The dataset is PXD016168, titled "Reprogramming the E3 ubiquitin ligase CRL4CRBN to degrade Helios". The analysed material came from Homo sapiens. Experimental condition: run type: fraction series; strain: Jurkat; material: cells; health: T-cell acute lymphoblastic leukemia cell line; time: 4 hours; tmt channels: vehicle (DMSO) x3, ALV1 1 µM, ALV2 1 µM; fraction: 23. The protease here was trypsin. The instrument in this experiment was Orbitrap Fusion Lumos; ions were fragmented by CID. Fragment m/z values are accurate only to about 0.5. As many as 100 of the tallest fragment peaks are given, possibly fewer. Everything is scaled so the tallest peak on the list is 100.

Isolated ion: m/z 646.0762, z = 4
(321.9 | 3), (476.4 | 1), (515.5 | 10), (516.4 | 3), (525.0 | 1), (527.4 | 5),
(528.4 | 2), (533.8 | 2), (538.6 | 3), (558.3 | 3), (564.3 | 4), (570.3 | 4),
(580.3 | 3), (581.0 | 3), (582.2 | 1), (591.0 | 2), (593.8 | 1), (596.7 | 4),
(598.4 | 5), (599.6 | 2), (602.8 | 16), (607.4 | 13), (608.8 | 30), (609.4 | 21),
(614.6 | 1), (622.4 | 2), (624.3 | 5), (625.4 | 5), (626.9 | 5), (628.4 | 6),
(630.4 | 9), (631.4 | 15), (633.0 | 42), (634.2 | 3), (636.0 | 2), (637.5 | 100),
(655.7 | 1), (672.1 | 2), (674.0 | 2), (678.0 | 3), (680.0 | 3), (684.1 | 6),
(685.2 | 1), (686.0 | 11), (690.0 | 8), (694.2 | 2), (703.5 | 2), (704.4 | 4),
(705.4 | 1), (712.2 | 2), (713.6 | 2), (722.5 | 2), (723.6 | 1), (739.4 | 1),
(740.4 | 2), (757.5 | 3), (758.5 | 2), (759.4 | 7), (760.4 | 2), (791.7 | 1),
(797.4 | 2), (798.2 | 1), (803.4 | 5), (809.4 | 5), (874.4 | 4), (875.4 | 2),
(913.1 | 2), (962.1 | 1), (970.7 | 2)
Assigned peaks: y4 at 527.4; y6 +DD at 757.5; b3 +[TMT6plex]-LGD at 515.5; b4 +D at 630.4; b5 +E at 759.4; b6 +D at 874.4; b8^2+ +RE at 580.3; b14^2+ at 913.1; b14^3+ at 609.4; b16^3+ +DD at 686.0; y5-17 at 625.4; b3 M+1 at 516.4; y4 M+1 at 528.4; b5 M+1 at 760.4; b6 M+1 at 875.4
Best match: [TMT6plex]-LGDDEDREPSLRPDDDRVPR
Reliability: near certain, 99%
PTMs: a TMT 6/10/11-plex tag on the N-terminus; Intensity explained: 21%; Cleavages seen: 7 of 19; Protein match: Eukaryotic translation initiation factor 3 subunit A (EIF3A, Q14152); Organism: Homo sapiens; Measured neutral mass: 2580.276 Da; Order not fixed by the main ion series: L1-D3, R7-E8, P9-D14, R17-R20